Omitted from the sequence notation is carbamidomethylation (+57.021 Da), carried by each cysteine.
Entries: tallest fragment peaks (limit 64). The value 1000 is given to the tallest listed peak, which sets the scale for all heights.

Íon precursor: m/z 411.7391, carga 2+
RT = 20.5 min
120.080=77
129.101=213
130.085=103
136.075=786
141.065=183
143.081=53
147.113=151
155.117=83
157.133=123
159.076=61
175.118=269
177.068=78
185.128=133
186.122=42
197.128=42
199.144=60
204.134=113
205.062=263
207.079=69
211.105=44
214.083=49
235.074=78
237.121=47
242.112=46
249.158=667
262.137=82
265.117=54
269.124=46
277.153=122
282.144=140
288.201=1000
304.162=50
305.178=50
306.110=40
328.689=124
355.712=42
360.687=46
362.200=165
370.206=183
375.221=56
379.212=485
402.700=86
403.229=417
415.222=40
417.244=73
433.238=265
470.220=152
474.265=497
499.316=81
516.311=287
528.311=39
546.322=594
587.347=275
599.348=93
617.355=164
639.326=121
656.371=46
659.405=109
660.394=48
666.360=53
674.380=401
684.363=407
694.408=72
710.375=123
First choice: YIIAGTGK
Estimated probability: 99%
PTMs: none
Chemical formula: C38H63N9O11
Intensity explained: 35%
Bonds covered: 7 of 7
Protein: Retinoblastoma-binding protein homolog 5 (rbbp-5, Q09309)
Species: Caenorhabditis elegans
Observed mass: 821.464 Da
Stretches of unproven order: none
Peak identities:
129.10	y(1)-H2O
130.09	y(1)-NH3
136.08	Imm-Y
147.11	y(1)
186.12	y(2)-H2O
204.13	y(2)
249.16	a(2)
277.15	b(2)
305.18	y(3)
362.20	y(4)
403.23	p-NH3^2
415.22	y(5)-H2O
433.24	y(5)
528.31	y(6)-H2O
546.32	y(6)
659.41	y(7)

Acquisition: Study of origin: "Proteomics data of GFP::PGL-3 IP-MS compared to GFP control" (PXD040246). Source organism: Caenorhabditis elegans. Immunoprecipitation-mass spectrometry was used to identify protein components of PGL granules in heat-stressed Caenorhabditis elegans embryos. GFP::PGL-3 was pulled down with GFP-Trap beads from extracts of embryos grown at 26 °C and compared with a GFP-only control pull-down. Experimental condition: material: embryos; treatment: heat stress (26 °C); extract: GFP-Trap immunoprecipitation. Protease: trypsin. Spectra were recorded on Orbitrap Exploris 480 using HCD fragmentation.